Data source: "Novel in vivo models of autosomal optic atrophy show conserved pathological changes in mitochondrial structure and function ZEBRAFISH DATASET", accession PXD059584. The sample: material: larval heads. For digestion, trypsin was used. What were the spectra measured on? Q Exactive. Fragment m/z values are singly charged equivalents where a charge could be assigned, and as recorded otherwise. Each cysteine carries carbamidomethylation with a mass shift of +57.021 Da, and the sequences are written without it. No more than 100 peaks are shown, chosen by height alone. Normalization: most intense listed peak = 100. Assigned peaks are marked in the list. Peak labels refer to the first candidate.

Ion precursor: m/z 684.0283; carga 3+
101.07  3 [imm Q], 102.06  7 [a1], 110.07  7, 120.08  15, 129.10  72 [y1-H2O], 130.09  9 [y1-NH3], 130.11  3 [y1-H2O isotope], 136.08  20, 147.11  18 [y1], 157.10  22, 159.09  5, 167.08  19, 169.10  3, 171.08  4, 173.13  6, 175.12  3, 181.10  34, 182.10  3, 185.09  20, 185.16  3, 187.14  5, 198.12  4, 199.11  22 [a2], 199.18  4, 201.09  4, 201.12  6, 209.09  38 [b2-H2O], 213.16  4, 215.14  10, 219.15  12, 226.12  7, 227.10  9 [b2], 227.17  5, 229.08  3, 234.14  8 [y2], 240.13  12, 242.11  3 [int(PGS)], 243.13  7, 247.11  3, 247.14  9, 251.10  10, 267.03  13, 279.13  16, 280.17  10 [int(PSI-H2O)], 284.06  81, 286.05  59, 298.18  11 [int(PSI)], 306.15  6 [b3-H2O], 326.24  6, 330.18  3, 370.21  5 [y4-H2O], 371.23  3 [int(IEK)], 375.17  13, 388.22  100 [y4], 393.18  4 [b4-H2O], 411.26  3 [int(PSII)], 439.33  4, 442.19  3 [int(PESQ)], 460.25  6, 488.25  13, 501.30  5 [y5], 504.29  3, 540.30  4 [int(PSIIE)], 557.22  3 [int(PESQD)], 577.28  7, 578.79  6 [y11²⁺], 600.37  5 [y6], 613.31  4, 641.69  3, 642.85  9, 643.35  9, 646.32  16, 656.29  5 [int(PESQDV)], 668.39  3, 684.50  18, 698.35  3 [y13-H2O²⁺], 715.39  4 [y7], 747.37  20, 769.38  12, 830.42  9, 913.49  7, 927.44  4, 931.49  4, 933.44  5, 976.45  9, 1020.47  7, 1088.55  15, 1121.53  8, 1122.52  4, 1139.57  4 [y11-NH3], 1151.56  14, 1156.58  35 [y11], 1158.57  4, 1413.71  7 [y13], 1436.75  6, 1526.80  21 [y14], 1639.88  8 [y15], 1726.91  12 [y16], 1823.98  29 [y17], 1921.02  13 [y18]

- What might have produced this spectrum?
  1) EPPSIIEKPESQDVIPGSK: 99%

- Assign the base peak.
  What appears at m/z 388.22 is y4, namely the last 4 residues (PGSK), charge 1+.

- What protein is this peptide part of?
  Titin isoform X1 (ttn.2, A0AC58GHF7), residues 5863 to 5881.

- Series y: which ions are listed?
  y1, y2, y4, y5, y6, y7, y11, y13, y14, y15, y16, y17 and y18.